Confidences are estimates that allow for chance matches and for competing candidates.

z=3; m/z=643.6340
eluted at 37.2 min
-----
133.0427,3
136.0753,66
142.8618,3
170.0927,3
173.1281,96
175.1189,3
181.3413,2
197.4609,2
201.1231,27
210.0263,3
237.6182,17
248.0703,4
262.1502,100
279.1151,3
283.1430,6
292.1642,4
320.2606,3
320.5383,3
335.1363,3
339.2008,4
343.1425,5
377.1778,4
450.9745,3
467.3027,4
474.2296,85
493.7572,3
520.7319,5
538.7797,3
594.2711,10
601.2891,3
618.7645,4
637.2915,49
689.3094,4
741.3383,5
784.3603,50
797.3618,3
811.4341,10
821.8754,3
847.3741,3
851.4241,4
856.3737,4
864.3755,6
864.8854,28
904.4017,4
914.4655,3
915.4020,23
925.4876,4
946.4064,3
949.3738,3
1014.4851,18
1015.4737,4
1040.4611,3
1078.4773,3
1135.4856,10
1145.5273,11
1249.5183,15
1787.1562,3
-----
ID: SLSTYKNGYMFYPDSR
Estimated confidence: secure
Modifications: none
Elemental formula: C87H125N21O27S
Mass error: +1.4 ppm
Explained intensity: 82%
Bond coverage: 12 of 15
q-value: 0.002
Observed mass: 1927.880 Da
Order not shown by the fragments: S1-L2, S3-Y5
Ions assigned:
- imm(Y), 136.0753
- a2, 173.1281
- y1, 175.1189
- b2, 201.1231
- y4^2, 237.6182
- y2, 262.1502
- int MF, 279.1151
- int YK, 292.1642
- int NGY, 335.1363
- y3, 377.1778
- y4, 474.2296
- y5, 637.2915
- y11^2, 689.3094
- y6, 784.3603
- b8, 851.4241
- y14-NH3^2, 856.3737
- y14^2, 864.8854
- y7, 915.4020
- b9, 1014.4851
- y9, 1135.4856
- b10, 1145.5273
- y10, 1249.5183

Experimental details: The sample: organism: Tityus metuendus; material: crude soluble venom; extract: multi-enzymatic limited digestion (trypsin, Glu-C, chymotrypsin); method: nanoLC-MS/MS, Q Exactive Plus, positive mode, DDA Top12. Fragmentation type: HCD.